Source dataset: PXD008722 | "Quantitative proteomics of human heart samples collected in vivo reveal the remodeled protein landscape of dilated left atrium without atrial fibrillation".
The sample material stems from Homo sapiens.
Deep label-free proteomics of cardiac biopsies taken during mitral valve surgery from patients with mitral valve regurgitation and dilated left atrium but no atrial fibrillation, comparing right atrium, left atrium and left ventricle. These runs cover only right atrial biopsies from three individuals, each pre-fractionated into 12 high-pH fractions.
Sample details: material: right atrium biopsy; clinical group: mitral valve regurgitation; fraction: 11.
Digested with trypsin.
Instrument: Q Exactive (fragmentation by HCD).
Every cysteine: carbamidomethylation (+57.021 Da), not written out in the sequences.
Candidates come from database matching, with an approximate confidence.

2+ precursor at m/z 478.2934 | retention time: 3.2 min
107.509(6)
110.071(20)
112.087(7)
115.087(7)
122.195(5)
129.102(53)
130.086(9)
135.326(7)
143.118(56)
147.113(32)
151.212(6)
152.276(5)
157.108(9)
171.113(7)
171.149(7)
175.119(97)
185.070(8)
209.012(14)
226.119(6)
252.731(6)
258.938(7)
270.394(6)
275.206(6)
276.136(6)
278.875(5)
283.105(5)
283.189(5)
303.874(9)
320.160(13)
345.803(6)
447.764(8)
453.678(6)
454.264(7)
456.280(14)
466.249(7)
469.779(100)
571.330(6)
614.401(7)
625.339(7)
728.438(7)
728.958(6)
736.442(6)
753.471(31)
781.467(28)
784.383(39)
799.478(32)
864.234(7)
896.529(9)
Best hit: RANKTPIR (prob. 98%)
Chemical formula: C40H74N16O11
Monoisotopic mass: 954.5723 Da
Matched intensity: 43%
Backbone bonds with an ion: 5 of 7
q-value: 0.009
Protein: Titin (TTN, Q8WZ42)
Neutral mass: 954.572 Da
Matched peaks: 469.779: parent-17^2, 175.119: y1, 799.478: y7, 753.471: a7, 781.467: b7, 157.108: y1-18, 614.401: y5, 728.438: y6, 112.087: imm(R-17), 571.330: b5